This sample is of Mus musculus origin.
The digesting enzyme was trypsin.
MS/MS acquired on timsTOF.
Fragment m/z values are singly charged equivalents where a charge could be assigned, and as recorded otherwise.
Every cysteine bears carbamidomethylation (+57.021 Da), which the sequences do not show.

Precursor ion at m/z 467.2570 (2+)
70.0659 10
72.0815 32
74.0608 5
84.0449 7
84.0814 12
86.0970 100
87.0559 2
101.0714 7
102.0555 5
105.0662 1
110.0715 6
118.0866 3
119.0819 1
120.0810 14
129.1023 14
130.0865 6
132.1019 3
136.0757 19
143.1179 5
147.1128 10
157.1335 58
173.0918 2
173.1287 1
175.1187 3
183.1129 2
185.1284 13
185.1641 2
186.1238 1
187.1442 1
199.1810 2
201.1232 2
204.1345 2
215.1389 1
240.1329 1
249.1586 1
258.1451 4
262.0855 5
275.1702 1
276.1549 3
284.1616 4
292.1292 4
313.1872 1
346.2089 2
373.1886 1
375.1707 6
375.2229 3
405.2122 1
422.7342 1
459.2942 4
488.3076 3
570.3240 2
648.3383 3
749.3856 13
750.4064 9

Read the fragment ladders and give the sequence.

The neutral mass is 932.499 Da for the 2+ precursor at m/z 467.2570.

y ladder from the C-terminus, baseline water + proton = 19.018:
y1 147.1128: +128.0950 = K
y2 276.1549: +129.0421 = E
y3 375.2229: +99.0680 = V
y4 488.3076: +113.0847 = L/I
y5 648.3383: +160.0307 = C(+57.02)
y6 749.3856: +101.0473 = T
Step from the last y ion to MH+: 184.12 = tentatively A + L/I, order unknown

Result: [gap 184.12]TCLVEK, incomplete where a mass is shown. L = Leu or Ile.

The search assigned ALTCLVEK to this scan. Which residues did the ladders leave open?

184.12 Da is AL, whose residues add up to 184.121.
Calculated mass 932.500 Da; observed 932.499 Da.

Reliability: near certain, 99%
Matched peaks:
mz,ion
72.0815,imm. V
74.0608,imm. T
84.0449,imm. E-H2O
84.0814,imm. K-NH3
86.0970,imm. L/I
102.0555,imm. E
129.1023,y1-H2O
130.0865,y1-NH3
147.1128,y1
157.1335,a2
185.1284,b2
187.1442,int LT-CO
215.1389,int LT
258.1451,y2-H2O
262.0855,int TC
276.1549,y2
373.1886,int CLV
375.1707,int LTC
375.2229,y3
422.7342,y7-H2O^2+
488.3076,y4
648.3383,y5
749.3856,y6